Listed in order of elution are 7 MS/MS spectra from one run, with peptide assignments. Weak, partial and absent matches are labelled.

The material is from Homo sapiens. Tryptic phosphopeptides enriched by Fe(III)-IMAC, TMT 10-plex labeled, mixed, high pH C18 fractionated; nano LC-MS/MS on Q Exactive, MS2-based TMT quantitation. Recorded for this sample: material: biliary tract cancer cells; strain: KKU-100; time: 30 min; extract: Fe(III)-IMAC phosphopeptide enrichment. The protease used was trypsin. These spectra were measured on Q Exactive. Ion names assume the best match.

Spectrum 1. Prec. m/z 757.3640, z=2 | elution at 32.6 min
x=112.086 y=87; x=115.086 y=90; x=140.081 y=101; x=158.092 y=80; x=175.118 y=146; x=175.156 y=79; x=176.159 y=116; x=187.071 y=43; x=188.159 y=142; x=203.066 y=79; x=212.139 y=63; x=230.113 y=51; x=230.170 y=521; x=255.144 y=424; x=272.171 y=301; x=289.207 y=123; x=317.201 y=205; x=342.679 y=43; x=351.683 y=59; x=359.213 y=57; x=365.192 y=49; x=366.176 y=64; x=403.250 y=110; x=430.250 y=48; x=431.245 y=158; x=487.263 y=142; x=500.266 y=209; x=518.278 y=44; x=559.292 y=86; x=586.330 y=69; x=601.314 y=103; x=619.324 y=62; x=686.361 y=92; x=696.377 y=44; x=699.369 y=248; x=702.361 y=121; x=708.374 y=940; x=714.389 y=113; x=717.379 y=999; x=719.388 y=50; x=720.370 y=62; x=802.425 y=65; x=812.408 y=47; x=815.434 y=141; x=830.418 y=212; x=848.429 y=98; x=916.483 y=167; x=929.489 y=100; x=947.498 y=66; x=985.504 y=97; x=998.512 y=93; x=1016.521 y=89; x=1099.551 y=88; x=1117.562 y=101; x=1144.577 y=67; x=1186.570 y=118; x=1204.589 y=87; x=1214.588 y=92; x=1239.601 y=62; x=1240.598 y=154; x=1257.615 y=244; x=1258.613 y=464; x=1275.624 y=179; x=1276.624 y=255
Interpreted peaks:
175.118: y1+ +R
272.171: y2+ +P
487.263: y4+ +SQ
586.330: y5+ +V
714.389: y6+ +Q
815.434: y7+ +T
916.483: y8+ +T
317.201: b1+ +[TMT6plex]-S
431.245: b2+ +N
158.092: y1-NH3+
255.144: y2-NH3+
696.377: y6-H2O+
985.504: y9-H3PO4+
1099.551: y10-H3PO4+
500.266: b3-H3PO4+
601.314: b4-H3PO4+
702.361: b5-H3PO4+
830.418: b6-H3PO4+
929.489: b7-H3PO4+
1016.521: b8-H3PO4+
1144.577: b9-H3PO4+
289.207: a1+
403.250: a2+
708.374: precursor-H3PO4++
230.113: internal TQ
112.086: immonium R-NH3
230.170: tag ion
Best match: [TMT6plex]-SNS[Phospho]TTQVSQPR
Confidence in the match: 0.75
Alternative assignments: [TMT6plex]-SNST[Phospho]TQVSQPR 0.15; [TMT6plex]-SNSTT[Phospho]QVSQPR 0.10

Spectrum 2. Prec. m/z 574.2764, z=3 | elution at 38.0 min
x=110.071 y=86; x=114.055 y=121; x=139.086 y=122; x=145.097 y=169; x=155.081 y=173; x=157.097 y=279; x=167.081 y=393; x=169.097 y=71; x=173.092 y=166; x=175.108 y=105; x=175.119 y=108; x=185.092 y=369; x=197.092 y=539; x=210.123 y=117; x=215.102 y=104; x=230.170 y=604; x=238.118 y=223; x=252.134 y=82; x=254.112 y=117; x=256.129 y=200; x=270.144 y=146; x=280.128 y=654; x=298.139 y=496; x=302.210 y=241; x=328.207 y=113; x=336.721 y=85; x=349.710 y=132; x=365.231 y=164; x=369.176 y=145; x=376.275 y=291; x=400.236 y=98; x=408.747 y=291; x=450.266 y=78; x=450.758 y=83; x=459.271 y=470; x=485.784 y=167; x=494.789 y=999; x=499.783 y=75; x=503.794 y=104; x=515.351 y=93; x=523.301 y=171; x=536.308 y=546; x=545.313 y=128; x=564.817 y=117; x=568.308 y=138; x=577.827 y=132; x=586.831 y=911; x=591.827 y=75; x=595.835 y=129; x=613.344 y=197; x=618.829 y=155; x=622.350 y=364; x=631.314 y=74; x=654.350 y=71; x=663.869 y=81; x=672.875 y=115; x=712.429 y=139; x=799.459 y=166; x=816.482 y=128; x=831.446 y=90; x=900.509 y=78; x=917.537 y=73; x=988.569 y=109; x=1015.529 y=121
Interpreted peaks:
376.275: y1+ +K[TMT6plex]
302.210: y3++ +AR
114.055: b1+ +[Acetyl]-A
215.102: b2+ +T
515.351: y2-NH3+
336.721: y4-H3PO4++
365.231: y5-H3PO4++
816.482: y6-H3PO4+
408.747: y6-H3PO4++
917.537: y7-H3PO4+
459.271: y7-H3PO4++
988.569: y8-H3PO4+
494.789: y8-H3PO4++
568.308: y9-H3PO4++
618.829: y10-H3PO4++
654.350: y11-H3PO4++
197.092: b2-H2O+
298.139: b3-H2O+
369.176: b4-H2O+
230.170: tag ion
Best match: [Acetyl]-ATTATM[Oxidation]ATSGS[Phospho]ARK[TMT6plex]
Confidence in the match: 0.99
Modifications: acetylation on the N-terminus, oxidation on M6, phosphorylation on S11 and a TMT 6/10/11-plex tag on K14; Share of listed intensity explained: 40%

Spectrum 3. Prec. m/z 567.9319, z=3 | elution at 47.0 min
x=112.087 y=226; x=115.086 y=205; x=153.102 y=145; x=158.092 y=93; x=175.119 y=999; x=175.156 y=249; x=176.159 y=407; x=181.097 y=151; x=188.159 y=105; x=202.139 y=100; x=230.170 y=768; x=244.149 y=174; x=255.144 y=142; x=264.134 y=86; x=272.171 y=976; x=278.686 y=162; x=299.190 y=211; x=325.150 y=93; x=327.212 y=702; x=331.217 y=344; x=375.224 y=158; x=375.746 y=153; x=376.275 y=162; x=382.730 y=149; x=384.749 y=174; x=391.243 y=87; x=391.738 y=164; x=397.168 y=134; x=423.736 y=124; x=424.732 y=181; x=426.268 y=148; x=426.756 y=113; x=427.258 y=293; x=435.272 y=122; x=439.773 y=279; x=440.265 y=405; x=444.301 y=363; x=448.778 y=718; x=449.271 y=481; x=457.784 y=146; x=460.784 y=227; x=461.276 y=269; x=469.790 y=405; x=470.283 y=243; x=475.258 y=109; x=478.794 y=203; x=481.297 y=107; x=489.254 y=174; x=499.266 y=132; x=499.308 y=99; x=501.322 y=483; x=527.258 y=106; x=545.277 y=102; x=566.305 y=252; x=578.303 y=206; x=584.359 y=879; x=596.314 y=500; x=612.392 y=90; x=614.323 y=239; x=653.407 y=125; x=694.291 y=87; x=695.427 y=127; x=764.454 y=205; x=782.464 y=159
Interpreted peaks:
175.119: y1+ +R
272.171: y2+ +P
694.291: y6+
331.217: b1+ +[TMT6plex]-T
444.301: b2+ +L
501.322: b3+ +G
158.092: y1-NH3+
255.144: y2-NH3+
499.266: y5-H3PO4+
596.314: y6-H3PO4+
584.359: b4-H3PO4+
782.464: b6-H3PO4+
112.087: immonium R-NH3
230.170: tag ion
Best match: [TMT6plex]-TLGT[Phospho]PTQPGST[Phospho]PR
Confidence in the match: 0.75
Alternative assignments: [TMT6plex]-TLGT[Phospho]PTQPGS[Phospho]TPR 0.20; [TMT6plex]-TLGTPT[Phospho]QPGST[Phospho]PR 0.05

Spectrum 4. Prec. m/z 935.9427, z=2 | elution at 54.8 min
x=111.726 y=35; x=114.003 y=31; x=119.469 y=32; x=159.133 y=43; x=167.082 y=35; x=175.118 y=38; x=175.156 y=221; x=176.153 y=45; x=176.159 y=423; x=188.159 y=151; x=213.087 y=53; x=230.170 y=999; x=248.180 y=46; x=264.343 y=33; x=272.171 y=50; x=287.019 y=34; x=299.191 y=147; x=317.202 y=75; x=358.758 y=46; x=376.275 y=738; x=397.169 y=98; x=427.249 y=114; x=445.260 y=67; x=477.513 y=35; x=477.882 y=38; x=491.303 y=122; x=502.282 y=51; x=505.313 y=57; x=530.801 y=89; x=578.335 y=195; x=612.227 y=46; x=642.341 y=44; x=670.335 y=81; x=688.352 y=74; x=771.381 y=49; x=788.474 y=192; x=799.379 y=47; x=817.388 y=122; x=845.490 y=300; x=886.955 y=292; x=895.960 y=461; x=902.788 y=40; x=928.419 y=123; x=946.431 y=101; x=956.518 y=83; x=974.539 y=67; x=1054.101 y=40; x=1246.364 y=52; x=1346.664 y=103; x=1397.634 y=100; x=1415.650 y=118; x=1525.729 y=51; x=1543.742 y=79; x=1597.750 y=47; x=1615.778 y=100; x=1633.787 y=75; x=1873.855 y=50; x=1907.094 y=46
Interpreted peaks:
376.275: y1+ +K[TMT6plex]
491.303: y2+ +D
578.335: y3+ +S
788.474: y5+ +PL
845.490: y6+ +G
974.539: y7+ +E
1346.664: y11+
397.169: b1+ +[TMT6plex]-S[Phospho]
956.518: y7-H2O+
427.249: b2-H3PO4+
670.335: b5-H3PO4+
799.379: b6-H3PO4+
928.419: b7-H3PO4+
1397.634: b12-H3PO4+
886.955: precursor-H3PO4++
230.170: tag ion
Best match: [TMT6plex]-S[Phospho]QGGEEEGPLSDK[TMT6plex]
Confidence in the match: 0.99
Modifications: a TMT 6/10/11-plex tag on the N-terminus, phosphorylation on S1 and a TMT 6/10/11-plex tag on K13; Share of listed intensity explained: 51%

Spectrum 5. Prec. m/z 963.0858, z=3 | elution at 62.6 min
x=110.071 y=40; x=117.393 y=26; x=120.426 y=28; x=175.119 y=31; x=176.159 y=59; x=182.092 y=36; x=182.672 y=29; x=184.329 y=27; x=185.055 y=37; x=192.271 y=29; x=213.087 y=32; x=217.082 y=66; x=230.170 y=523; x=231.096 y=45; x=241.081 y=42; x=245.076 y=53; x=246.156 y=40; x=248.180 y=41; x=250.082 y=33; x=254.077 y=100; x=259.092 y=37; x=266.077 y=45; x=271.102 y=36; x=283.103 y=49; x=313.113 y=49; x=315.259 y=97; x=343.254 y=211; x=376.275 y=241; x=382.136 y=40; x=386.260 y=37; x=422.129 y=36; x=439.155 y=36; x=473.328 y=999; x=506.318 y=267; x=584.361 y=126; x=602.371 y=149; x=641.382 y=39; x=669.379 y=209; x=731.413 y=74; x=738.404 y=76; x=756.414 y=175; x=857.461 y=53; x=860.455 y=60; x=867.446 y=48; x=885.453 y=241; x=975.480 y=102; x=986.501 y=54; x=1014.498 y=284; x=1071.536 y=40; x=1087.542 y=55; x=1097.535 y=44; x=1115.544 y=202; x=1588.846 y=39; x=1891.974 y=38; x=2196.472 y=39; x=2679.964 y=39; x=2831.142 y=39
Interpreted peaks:
376.275: y1+ +K[TMT6plex]
473.328: y2+ +P
602.371: y3+ +E
731.413: y4+ +E
860.455: y5+ +E
975.480: y6+ +D
343.254: b1+ +[TMT6plex]-I
506.318: b2+ +Y
669.379: b3+ +Y
756.414: b4+ +S
885.453: b5+ +E
1014.498: b6+ +E
1115.544: b7+ +T
584.361: y3-H2O+
738.404: b4-H2O+
867.446: b5-H2O+
1097.535: b7-H2O+
315.259: a1+
641.382: a3+
857.461: a5+
986.501: a6+
1087.542: a7+
213.087: internal ET-H2O
217.082: internal SE
231.096: internal ET
241.081: internal EE-H2O
245.076: internal ED
259.092: internal EE
230.170: tag ion
Best match: [TMT6plex]-IYYSEETSS[Phospho]DQGNEDEEEPK[TMT6plex]
Confidence in the match: 0.70
Alternative assignments: [TMT6plex]-IYYSEETS[Phospho]SDQGNEDEEEPK[TMT6plex] 0.25

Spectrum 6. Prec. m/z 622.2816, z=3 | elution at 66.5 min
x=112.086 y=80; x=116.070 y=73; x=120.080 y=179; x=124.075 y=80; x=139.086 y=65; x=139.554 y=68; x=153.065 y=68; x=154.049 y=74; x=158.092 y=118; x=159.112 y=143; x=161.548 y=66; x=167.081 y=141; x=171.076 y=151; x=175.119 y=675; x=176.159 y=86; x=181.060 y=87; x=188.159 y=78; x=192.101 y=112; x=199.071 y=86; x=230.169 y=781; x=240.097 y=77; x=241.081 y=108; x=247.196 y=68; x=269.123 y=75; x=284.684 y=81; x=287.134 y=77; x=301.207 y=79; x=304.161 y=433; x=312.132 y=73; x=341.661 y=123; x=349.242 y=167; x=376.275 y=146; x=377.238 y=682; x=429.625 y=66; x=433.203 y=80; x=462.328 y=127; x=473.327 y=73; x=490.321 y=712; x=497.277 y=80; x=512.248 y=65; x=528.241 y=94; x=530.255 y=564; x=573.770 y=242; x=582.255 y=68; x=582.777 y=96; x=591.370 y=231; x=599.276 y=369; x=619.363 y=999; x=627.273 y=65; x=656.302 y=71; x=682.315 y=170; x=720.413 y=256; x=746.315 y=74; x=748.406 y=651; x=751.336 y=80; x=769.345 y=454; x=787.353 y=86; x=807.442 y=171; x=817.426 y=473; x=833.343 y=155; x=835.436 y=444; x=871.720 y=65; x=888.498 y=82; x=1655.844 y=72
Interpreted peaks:
175.119: y1+ +R
304.161: y2+ +E
433.203: y3+ +E
530.255: y4+ +P
377.238: b1+ +[TMT6plex]-F
490.321: b2+ +L
619.363: b3+ +E
748.406: b4+ +E
835.436: b5+ +S
158.092: y1-NH3+
287.134: y2-NH3+
512.248: y4-H2O+
599.276: y5-H3PO4+
746.315: y6-H3PO4+
833.343: y7-H3PO4+
817.426: b5-H2O+
349.242: a1+
462.328: a2+
591.370: a3+
720.413: a4+
807.442: a5+
112.086: immonium R-NH3
120.080: immonium F
230.169: tag ion
Best match: [TMT6plex]-FLEESVSM[Oxidation]S[Phospho]PEER
Confidence in the match: 0.98
Modifications: a TMT 6/10/11-plex tag on the N-terminus, oxidation on M8 and phosphorylation on S9; Share of listed intensity explained: 68%

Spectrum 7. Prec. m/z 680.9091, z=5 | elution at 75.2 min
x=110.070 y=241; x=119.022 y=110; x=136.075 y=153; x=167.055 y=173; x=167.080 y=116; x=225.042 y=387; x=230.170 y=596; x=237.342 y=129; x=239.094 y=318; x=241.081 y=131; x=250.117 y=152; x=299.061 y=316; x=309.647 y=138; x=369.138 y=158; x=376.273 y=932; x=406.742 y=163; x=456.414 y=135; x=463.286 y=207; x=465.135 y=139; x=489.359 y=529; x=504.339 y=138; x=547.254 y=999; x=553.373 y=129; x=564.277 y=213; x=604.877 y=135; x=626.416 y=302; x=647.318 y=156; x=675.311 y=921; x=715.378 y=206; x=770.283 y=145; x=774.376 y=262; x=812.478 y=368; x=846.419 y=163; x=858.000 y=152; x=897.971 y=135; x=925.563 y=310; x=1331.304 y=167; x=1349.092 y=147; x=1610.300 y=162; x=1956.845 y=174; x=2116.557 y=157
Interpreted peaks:
376.273: y1+ +K[TMT6plex]
489.359: y2+ +I
626.416: y3+ +H
812.478: y5+ +GE
406.742: y5++
925.563: y6+ +L
463.286: y6++
547.254: b3+ +[TMT6plex]-DSD
675.311: b4+ +Q
774.376: b5+ +V
647.318: a4+
465.135: internal ES[Phospho]PA
110.070: immonium H
230.170: tag ion
Best match: [TMT6plex]-DSDQVAQS[Phospho]DGEES[Phospho]PAAEEQLLGEHIK[TMT6plex]
Confidence in the match: 0.90
Modifications: a TMT 6/10/11-plex tag on the N-terminus, phosphorylation on S8, phosphorylation on S13 and a TMT 6/10/11-plex tag on K26; Share of listed intensity explained: 57%